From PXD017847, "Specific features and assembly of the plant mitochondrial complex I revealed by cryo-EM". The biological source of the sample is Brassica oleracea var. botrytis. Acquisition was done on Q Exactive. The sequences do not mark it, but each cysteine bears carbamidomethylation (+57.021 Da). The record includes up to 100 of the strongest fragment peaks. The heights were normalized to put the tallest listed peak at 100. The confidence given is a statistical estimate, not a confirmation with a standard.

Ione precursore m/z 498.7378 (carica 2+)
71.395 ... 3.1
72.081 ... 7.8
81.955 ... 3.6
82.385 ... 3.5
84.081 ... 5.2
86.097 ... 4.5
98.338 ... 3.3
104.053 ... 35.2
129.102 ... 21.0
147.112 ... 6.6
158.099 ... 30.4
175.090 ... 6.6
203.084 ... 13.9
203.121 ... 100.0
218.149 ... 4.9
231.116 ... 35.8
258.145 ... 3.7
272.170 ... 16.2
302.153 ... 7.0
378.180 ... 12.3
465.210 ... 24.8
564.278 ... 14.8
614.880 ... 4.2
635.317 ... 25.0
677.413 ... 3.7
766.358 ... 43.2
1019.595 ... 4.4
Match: MVMAVSCAK 99%
Precursor mass error: +0.8 ppm
Share of listed intensity explained: 83%
Backbone bonds with an ion: 7 of 8
Precursor neutral mass: 995.461 Da
Annotated peaks:
* 72.081 = immonium V
* 84.081 = immonium K-NH3
* 104.053 = immonium M
* 129.102 = y(1)-H2O
* 147.112 = y(1)
* 175.090 = internal-MA-CO
* 203.084 = internal-MA
* 203.121 = a(2)
* 218.149 = y(2)
* 231.116 = b(2)
* 258.145 = internal-AVS
* 302.153 = internal-VMA
* 378.180 = y(3)
* 465.210 = y(4)
* 564.278 = y(5)
* 635.317 = y(6)
* 766.358 = y(7)